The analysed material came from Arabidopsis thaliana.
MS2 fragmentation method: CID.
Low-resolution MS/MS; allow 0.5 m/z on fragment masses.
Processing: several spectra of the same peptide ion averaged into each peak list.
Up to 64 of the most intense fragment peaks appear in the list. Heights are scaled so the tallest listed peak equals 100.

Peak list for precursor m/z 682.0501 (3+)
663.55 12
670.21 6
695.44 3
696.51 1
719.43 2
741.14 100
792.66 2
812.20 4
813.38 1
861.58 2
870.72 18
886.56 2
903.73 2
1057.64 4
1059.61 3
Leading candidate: [+304.2054]-PLFGC[+57.0215]TDSAQVLK[+304.2054] (weak)
Peak labels:
- y3 or y9++, 663.55
- b11++, 741.14